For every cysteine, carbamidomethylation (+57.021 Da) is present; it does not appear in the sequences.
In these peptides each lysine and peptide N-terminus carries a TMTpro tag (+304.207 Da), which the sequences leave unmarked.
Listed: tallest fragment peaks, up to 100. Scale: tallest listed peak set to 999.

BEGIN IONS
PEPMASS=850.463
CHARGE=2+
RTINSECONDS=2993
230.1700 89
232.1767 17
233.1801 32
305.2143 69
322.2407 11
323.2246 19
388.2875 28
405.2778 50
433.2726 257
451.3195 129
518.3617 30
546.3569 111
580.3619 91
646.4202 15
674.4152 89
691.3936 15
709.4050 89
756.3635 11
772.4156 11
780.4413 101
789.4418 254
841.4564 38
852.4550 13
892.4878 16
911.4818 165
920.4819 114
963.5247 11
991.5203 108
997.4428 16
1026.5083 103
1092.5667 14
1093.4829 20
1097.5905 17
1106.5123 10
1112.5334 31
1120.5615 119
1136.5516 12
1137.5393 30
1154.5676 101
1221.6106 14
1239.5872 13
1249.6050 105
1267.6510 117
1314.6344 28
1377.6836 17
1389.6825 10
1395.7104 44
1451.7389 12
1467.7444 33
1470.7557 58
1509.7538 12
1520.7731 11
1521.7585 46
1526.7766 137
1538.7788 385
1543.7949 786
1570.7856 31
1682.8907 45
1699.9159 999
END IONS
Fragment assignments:
m/z 305.2143: cleaved tag
m/z 405.2778: a1
m/z 433.2726: b1
m/z 451.3195: y1
m/z 518.3617: a2
m/z 546.3569: b2
m/z 580.3619: y2
m/z 646.4202: a3
m/z 674.4152: b3
m/z 691.3936: y3-18
m/z 709.4050: y3
m/z 772.4156: b4-17
m/z 780.4413: y4
m/z 789.4418: b4
m/z 841.4564: p-18^2+
m/z 892.4878: a5
m/z 911.4818: y5
m/z 920.4819: b5
m/z 963.5247: a6
m/z 991.5203: b6
m/z 1026.5083: y6
m/z 1092.5667: a7
m/z 1120.5615: b7
m/z 1136.5516: y7-18
m/z 1137.5393: y7-17
m/z 1154.5676: y7
m/z 1221.6106: a8
m/z 1249.6050: b8
m/z 1267.6510: y8
m/z 1699.9159: p
Candidate: QIQDMAEEK
Chance of being right: 0.99
Calculated monoisotopic mass: 1698.9108 Da | Share of listed intensity explained: 63% | Backbone bonds with an ion: 8 of 8 | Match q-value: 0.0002 | From protein: ELKS/Rab6-interacting/CAST family member 1 (Erc1, Q811U3) | Protein positions: 516-524 | Species: Rattus norvegicus | Observed mass: 1698.911 Da | Residues the ladder does not order: none

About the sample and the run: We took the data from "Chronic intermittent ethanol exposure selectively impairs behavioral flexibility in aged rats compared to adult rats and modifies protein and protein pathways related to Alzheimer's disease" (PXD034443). The sample is from Rattus norvegicus. Sample conditions: material: hippocampus; time: young adult (8 weeks old at start); tmt mix: ethanol gavage and water gavage rats; fraction: 17. Proteins were subjected to digestion with trypsin. MS/MS acquired on Q Exactive HF.